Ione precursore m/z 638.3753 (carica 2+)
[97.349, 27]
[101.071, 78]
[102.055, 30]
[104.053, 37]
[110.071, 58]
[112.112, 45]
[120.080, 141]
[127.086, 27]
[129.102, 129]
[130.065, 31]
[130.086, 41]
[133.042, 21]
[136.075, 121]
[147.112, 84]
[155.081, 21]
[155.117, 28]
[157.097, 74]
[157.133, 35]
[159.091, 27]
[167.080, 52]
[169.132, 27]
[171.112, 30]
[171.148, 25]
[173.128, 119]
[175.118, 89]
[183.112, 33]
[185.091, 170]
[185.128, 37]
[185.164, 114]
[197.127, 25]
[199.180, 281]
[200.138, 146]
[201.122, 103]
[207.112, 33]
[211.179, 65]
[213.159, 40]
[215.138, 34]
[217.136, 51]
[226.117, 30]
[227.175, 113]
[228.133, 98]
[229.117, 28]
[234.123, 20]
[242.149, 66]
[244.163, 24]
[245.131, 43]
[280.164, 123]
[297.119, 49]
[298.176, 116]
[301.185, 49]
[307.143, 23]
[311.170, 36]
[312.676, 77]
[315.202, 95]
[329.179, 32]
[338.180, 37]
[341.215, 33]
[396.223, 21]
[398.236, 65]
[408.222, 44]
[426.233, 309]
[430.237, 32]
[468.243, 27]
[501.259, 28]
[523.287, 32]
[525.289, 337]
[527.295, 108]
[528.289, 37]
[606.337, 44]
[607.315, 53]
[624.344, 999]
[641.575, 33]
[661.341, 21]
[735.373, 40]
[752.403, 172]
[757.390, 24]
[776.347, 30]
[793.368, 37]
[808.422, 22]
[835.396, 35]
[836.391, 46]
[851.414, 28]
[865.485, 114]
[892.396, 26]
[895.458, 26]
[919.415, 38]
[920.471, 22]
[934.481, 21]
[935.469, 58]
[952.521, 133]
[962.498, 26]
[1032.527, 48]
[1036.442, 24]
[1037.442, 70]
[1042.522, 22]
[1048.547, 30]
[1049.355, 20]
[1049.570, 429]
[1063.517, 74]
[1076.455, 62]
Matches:
  LLPSLQPPGPTR: very high
Calculated monoisotopic mass: 1274.7347 Da; Mass error: +1.1 ppm; Share of listed intensity explained: 59%; Taxon: Canis lupus; Measured neutral mass: 1274.736 Da; Residues the ladder does not order: G9-T11
What each peak is: 101.07 is Q immonium | 127.09 is PG-CO internal | 155.08 is PG internal | 157.10 is PS-CO internal | 167.08 is PS-H2O internal | 173.13 is SL-CO internal | 175.12 is y1 | 183.11 is SL-H2O internal | 185.09 is PS internal | 199.18 is a2 | 201.12 is SL internal | 226.12 is QP internal | 227.18 is b2 | 242.15 is LQ internal | 280.16 is LPS-H2O internal | 298.18 is LPS internal | 311.17 is SLQ-H2O internal | 312.68 is y6++ | 329.18 is SLQ internal | 426.23 is PSLQ internal | 430.24 is y4 | 523.29 is PSLQP internal | 525.29 is y10++ | 527.30 is y5 | 606.34 is y6-H2O | 607.32 is y6-NH3 | 624.34 is y6 | 735.37 is y7-NH3 | 752.40 is y7 | 865.49 is y8 | 952.52 is y9 | 1049.57 is y10

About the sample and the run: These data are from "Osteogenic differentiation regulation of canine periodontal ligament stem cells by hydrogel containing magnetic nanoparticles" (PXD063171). Organism(s): Canis lupus lupus. Proteins extracted in urea/TEAB with protease inhibitor (EasyPep kit), reduced with TCEP, alkylated with iodoacetamide, digested 3 h, cleaned up, dried and resuspended in 0.1% formic acid; analysed on a Q Exactive. Sample conditions: material: periodontal ligament stem cells. Protein digestion was performed with trypsin. Instrument | Q Exactive.